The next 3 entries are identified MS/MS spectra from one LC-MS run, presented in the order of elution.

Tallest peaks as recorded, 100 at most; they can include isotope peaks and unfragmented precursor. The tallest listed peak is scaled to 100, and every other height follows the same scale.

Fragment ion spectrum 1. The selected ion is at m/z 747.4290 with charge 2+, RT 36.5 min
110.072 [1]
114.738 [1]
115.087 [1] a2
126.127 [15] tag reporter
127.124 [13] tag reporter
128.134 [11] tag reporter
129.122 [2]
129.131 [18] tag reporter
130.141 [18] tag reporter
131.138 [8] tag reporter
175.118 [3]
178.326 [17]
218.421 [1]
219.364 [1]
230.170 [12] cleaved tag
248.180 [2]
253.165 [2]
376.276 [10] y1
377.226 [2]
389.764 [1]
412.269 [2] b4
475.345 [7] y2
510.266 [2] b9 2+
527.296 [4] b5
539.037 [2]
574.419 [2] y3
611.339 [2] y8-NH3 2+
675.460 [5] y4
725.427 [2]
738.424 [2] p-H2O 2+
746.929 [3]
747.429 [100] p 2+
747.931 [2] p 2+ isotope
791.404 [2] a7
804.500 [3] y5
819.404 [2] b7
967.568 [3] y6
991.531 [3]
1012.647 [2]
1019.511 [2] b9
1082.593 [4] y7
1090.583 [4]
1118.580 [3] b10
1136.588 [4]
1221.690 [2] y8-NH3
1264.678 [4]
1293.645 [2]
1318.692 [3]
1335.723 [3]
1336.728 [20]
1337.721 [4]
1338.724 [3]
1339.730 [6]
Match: AALRDYETVVK(+229.16)
Chance of being right: 99%
Competing matches: -

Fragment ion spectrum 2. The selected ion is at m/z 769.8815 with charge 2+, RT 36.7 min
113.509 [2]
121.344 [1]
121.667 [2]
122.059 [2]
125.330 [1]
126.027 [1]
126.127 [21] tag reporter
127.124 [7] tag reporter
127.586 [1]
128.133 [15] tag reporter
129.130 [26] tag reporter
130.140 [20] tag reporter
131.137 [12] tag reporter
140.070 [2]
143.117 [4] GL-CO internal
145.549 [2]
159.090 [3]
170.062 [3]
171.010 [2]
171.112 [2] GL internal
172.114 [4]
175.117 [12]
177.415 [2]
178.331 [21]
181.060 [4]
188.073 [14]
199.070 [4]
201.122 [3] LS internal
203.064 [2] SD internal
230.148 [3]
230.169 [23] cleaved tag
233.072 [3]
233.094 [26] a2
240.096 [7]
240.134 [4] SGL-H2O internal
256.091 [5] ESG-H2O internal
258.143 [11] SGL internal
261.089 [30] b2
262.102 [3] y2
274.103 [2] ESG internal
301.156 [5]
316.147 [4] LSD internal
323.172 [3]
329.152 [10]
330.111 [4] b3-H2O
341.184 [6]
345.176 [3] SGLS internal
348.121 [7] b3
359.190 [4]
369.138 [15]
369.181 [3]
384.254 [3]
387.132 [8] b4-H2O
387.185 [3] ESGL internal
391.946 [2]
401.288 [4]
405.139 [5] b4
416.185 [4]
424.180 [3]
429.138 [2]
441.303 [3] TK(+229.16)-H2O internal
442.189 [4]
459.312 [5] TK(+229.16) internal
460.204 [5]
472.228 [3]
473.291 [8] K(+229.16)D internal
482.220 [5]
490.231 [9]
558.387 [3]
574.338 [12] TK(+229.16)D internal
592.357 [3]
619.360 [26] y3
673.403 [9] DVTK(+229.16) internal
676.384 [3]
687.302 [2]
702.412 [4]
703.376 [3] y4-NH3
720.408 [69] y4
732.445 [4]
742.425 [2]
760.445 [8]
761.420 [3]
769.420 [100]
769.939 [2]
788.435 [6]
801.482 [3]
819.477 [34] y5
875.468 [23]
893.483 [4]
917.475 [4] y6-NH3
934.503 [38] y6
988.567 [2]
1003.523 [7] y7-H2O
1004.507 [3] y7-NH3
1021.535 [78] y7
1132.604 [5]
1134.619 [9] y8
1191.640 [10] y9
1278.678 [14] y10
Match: MESGLSDVTK(+229.16)DQ
Chance of being right: 99%
Competing matches: -

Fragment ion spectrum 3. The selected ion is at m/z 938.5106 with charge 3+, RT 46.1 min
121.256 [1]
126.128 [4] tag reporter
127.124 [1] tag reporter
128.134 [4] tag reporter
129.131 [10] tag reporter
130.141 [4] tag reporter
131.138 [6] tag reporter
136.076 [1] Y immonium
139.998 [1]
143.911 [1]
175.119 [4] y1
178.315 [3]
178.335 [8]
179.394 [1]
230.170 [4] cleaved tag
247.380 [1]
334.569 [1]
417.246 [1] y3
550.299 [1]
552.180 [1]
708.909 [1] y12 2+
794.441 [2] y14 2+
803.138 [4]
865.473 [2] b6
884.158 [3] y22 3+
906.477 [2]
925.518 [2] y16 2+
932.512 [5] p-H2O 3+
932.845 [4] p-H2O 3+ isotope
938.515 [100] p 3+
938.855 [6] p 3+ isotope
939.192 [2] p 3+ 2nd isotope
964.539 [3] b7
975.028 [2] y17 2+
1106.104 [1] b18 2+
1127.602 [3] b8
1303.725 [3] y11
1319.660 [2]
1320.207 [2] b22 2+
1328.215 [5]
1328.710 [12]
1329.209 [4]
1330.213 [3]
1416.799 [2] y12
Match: YGGETK(+229.16)VYVGNLGTGAGK(+229.16)GELER
Chance of being right: 90%
Competing matches: -

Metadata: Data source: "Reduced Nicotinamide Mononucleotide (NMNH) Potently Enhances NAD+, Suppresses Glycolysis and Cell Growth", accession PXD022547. The sample analysed here came from Homo sapiens. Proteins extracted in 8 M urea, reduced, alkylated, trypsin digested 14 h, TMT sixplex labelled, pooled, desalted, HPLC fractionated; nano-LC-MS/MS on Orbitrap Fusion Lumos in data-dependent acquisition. Recorded for this sample: material: cultured cells. The peptides come from proteins digested with trypsin. The instrument in this experiment was Orbitrap Fusion Lumos; ions were fragmented by HCD.